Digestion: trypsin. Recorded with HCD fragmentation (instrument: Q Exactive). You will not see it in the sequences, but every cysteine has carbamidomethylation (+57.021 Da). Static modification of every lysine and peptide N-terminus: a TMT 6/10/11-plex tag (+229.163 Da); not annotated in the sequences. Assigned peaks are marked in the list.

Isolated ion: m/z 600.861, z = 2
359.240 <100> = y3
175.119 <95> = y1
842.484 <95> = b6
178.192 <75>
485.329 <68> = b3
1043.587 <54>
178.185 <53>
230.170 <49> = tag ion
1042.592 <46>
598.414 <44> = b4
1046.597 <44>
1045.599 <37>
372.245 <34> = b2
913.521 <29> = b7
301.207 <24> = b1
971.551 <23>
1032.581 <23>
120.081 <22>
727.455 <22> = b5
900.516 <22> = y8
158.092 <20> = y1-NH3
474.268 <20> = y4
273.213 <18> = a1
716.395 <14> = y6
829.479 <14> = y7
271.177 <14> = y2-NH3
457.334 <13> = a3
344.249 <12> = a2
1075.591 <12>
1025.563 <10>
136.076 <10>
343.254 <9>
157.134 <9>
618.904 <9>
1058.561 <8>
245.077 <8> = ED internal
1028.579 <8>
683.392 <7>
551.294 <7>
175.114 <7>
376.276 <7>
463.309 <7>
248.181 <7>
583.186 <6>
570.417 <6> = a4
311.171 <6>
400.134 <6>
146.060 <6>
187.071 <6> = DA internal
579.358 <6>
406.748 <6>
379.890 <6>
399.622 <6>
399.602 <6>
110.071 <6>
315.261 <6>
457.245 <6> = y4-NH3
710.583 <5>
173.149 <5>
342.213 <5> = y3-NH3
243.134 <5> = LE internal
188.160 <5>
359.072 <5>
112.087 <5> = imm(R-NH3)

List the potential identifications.
AALLEDALR
Est. probability: 99%

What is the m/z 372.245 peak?
The m/z 372.245 peak is b2, meaning the first 2 residues (AA), charge 1+.

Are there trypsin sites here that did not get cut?
None were missed.